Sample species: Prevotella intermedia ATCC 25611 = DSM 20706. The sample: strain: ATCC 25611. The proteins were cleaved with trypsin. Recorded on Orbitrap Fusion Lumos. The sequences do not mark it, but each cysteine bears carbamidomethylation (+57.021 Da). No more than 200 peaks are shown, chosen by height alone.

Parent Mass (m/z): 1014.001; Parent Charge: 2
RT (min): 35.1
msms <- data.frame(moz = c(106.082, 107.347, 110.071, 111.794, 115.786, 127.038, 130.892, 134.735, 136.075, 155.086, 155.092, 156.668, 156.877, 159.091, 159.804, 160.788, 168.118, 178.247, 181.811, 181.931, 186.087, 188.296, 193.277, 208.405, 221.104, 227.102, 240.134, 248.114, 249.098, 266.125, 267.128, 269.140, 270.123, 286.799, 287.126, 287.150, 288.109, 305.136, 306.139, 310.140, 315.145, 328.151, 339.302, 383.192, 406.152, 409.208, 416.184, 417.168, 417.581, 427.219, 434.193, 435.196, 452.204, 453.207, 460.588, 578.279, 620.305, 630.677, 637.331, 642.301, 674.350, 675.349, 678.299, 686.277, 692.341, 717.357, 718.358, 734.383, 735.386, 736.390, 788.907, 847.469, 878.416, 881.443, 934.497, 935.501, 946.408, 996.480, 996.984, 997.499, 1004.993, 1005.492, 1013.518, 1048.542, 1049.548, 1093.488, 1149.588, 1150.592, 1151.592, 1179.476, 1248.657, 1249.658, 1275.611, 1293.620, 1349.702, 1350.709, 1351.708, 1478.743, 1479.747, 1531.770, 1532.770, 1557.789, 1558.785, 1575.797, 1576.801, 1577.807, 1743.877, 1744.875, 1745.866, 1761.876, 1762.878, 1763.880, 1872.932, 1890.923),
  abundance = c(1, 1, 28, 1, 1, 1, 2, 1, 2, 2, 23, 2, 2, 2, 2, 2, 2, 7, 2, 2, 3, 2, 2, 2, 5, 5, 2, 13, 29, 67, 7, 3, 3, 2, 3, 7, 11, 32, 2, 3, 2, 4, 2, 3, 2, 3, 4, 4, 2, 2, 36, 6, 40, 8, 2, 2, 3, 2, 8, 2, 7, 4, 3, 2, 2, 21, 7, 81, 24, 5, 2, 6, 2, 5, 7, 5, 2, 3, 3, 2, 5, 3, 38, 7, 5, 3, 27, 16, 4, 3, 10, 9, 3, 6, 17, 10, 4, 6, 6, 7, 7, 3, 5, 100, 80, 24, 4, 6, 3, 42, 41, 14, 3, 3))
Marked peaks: 637.33 (y5) | 734.38 (y6 +P) | 847.47 (y7 +I) | 934.50 (y8 +S) | 1048.54 (y9 +N) | 1149.59 (y10 +T) | 1248.66 (y11 +V) | 1349.70 (y12 +T) | 1478.74 (y13 +E) | 1575.80 (y14 +P) | 1761.88 (y15 +W) | 881.44 (y15 2+) | 266.13 (b2 +HQ) | 452.20 (b3 +W) | 678.30 (b5 +PE) | 878.42 (b7 +TV) | 1293.62 (b11) | 620.31 (y5-NH3) | 717.36 (y6-NH3) | 1557.79 (y14-H2O) | 1558.79 (y14-NH3) | 1743.88 (y15-H2O) | 248.11 (b2-H2O) | 249.10 (b2-NH3) | 434.19 (b3-H2O) | 1275.61 (b11-H2O) | 1004.99 (parent-H2O 2+) | 227.10 (int. PE) | 287.15 (int. QW-CO) | 310.14 (int. PET-H2O) | 315.15 (int. QW) | 328.15 (int. PET) | 427.22 (int. PETV) | 110.07 (immonium H) | 136.08 (immonium Y) | 159.09 (immonium W) | 267.13 (b2 M+1) | 435.20 (b3-H2O M+1) | 453.21 (b3 M+1) | 718.36 (y6-NH3 M+1) | 735.39 (y6 M+1) | 736.39 (y6 M+2) | 935.50 (y8 M+1) | 1005.49 (parent-H2O 2+ M+1) | 1049.55 (y9 M+1) | 1150.59 (y10 M+1) | 1151.59 (y10 M+2) | 1249.66 (y11 M+1) | 1350.71 (y12 M+1) | 1351.71 (y12 M+2) | 1479.75 (y13 M+1) | 1576.80 (y14 M+1) | 1577.81 (y14 M+2) | 1744.88 (y15-H2O M+1) | 1745.87 (y15-H2O M+2) | 1762.88 (y15 M+1) | 1763.88 (y15 M+2)
Peptide: HQWPETVTNSIPPYTTR (99%)
Modifications: none
Elemental formula: C91H135N25O28
Calculated monoisotopic mass: 2025.9908 Da
Matched intensity: 78%
Bonds covered: 11 of 16
Residues whose order the peaks leave open: H1-Q2, P13-R17